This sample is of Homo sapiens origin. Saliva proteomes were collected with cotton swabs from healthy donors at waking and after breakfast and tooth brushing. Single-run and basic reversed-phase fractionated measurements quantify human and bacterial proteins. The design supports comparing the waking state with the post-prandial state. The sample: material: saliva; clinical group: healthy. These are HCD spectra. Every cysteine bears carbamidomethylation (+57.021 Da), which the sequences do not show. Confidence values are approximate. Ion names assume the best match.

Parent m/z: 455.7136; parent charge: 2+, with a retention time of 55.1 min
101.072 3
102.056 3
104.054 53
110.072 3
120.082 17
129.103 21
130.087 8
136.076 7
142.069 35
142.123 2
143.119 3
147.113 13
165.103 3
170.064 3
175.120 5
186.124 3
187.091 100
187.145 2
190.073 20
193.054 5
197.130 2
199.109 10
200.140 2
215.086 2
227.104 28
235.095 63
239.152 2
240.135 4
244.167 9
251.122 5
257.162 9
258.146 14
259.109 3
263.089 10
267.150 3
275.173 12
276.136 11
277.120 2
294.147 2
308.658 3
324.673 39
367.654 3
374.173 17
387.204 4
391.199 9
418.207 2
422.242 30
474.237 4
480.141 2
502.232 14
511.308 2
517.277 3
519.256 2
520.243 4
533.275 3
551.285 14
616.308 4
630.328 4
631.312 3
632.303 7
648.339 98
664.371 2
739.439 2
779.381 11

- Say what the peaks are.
  147.113 y1 | 275.173 y2 | 422.242 y3 | 551.285 y4 | 648.339 y5 | 324.673 y5^2 | 779.381 y6 | 263.089 b2 | 129.103 y1-H2O | 130.087 y1-NH3 | 257.162 y2-H2O | 258.146 y2-NH3 | 533.275 y4-H2O | 630.328 y5-H2O | 631.312 y5-NH3 | 235.095 a2 | 199.109 internal-PE-CO | 227.104 internal-PE | 259.109 internal-EF-H2O | 276.136 internal-FQ | 277.120 internal-EF | 374.173 internal-PEF | 502.232 internal-PEFQ | 101.072 imm(Q) | 102.056 imm(E) | 104.054 imm(M) | 120.082 imm(F)

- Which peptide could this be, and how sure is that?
  MMPEFQK (prob. 0.99)